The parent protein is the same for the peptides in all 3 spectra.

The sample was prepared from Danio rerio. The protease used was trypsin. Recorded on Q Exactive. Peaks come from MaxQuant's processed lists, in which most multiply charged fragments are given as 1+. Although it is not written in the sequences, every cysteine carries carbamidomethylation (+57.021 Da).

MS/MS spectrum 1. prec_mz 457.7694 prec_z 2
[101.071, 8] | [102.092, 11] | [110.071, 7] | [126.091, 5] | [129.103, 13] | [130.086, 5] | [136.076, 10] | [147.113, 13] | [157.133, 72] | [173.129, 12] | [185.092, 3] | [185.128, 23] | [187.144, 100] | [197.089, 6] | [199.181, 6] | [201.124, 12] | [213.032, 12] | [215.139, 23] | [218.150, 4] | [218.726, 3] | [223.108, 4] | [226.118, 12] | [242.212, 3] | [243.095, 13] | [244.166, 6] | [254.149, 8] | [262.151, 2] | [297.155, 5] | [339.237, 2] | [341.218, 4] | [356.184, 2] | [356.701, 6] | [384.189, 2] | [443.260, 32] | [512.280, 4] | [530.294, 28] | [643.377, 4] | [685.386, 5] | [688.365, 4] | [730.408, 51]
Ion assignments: 147.113 -> y1, 218.150 -> y2, 443.260 -> y4, 530.294 -> y5, 643.377 -> y6, 730.408 -> y7, 185.128 -> b2, 129.103 -> y1-H2O, 130.086 -> y1-NH3, 201.124 -> y2-NH3, 512.280 -> y5-H2O, 356.701 -> y7-H2O 2+, 254.149 -> b3-H2O, 157.133 -> a2, 244.166 -> a3, 185.092 -> int(SP), 226.118 -> int(PQ), 297.155 -> int(PQA), 384.189 -> int(SPQA), 101.071 -> imm. Q
Rank 1: ALSLSPQAK - high

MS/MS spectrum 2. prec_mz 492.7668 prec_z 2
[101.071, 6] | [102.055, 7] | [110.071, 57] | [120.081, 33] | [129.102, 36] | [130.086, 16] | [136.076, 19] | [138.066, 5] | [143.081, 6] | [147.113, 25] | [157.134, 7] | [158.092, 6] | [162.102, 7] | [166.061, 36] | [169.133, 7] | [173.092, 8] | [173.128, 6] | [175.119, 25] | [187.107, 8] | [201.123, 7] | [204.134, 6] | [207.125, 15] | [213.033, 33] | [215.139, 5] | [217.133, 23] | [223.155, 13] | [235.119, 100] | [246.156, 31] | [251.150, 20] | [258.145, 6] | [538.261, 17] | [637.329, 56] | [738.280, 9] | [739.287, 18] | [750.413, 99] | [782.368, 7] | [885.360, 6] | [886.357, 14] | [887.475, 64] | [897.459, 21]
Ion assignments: 175.119 -> y1, 246.156 -> y2, 538.261 -> y4, 637.329 -> y5, 750.413 -> y6, 887.475 -> y7, 235.119 -> b2, 158.092 -> y1-NH3, 207.125 -> a2, 223.155 -> int(HL-CO), 251.150 -> int(HL), 102.055 -> imm. E, 110.071 -> imm. H, 136.076 -> imm. Y
Rank 1: PHLVYEAR - high

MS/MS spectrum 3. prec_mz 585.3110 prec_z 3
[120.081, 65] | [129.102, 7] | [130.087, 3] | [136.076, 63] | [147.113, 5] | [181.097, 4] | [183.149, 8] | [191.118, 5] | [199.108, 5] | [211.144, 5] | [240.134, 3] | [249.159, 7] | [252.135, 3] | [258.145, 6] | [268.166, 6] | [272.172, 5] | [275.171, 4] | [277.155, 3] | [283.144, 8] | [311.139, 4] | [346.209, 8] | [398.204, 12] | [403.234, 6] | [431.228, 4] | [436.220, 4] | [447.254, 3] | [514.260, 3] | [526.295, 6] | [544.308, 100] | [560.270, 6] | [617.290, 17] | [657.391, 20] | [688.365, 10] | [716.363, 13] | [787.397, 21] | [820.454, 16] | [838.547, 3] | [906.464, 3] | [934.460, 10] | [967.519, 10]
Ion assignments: 147.113 -> y1, 275.171 -> y2, 346.209 -> y3, 447.254 -> y4, 544.308 -> y5, 657.391 -> y6, 820.454 -> y7, 967.519 -> y8, 211.144 -> b2, 268.166 -> b3, 431.228 -> b4, 560.270 -> b5, 617.290 -> b6, 716.363 -> b7, 787.397 -> b8, 934.460 -> b9, 129.102 -> y1-H2O, 130.087 -> y1-NH3, 258.145 -> y2-NH3, 526.295 -> y5-H2O, 183.149 -> a2, 403.234 -> a4, 688.365 -> a7, 181.097 -> int(PT-H2O), 199.108 -> int(PT), 249.159 -> int(YL-CO), 277.155 -> int(YL), 283.144 -> int(FY-CO), 311.139 -> int(FY), 398.204 -> int(PTAQ), 120.081 -> imm. F, 136.076 -> imm. Y
Rank 1: PLGYEGVAFYLPTAQK - high

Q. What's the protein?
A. Vitellogenin 3, phosvitinless isoform X1 (vtg3, A0AC58GPD5).

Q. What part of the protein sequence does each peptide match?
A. PHLVYEAR (794-801), ALSLSPQAK (1088-1096), PLGYEGVAFYLPTAQK (1097-1112).

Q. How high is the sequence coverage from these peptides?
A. Covered: 33 of 1265 residues = 3%.